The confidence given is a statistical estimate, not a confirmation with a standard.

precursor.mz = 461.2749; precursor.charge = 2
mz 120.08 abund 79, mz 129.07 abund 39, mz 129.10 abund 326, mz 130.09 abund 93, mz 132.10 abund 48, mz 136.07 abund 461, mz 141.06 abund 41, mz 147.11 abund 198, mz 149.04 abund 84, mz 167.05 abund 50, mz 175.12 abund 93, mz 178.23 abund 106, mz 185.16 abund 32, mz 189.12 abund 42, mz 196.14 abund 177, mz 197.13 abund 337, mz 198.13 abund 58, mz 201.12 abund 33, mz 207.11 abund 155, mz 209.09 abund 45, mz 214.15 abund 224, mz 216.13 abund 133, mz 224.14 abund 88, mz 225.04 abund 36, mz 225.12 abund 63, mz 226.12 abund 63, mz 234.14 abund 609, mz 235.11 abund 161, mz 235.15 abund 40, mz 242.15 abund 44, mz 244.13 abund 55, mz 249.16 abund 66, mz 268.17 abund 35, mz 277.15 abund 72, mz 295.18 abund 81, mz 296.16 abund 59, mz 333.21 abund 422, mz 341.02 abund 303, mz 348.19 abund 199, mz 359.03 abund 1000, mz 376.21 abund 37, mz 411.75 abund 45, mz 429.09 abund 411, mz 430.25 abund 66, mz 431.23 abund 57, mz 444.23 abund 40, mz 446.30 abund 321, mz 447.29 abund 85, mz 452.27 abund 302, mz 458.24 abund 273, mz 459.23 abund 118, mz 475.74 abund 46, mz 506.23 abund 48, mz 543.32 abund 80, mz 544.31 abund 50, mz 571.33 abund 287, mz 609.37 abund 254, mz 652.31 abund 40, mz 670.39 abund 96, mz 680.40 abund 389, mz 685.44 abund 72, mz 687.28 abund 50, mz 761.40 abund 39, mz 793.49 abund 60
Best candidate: QLAYIVSK
Probability: 99%
Runners-up: none found
Molecular formula: C43H72N10O12 | Matched intensity: 58% | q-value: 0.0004
Marked peaks: 129.10 -> y1-H2O, 130.09 -> y1-NH3, 136.07 -> Imm-Y, 147.11 -> y1, 207.11 -> internal AY-CO, 214.15 -> a2, 216.13 -> y2-H2O, 224.14 -> b2-H2O, 225.12 -> b2-NH3, 234.14 -> y2, 235.11 -> internal AY, 242.15 -> b2, 249.16 -> internal YI-CO, 277.15 -> internal YI, 295.18 -> b3-H2O, 296.16 -> b3-NH3, 333.21 -> y3, 348.19 -> internal LAY, 446.30 -> y4, 452.27 -> p-H2O++, 458.24 -> b4-H2O, 459.23 -> b4-NH3, 571.33 -> b5-H2O, 609.37 -> y5, 670.39 -> b6-H2O, 680.40 -> y6, 793.49 -> y7

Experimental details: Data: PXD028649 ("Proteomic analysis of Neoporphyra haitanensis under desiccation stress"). Sample organism: Pyropia haitanensis. Sample details: material: thalli; treatment: hydrated (control). Digestion: trypsin. Instrument: Orbitrap Fusion Lumos (fragmentation by HCD).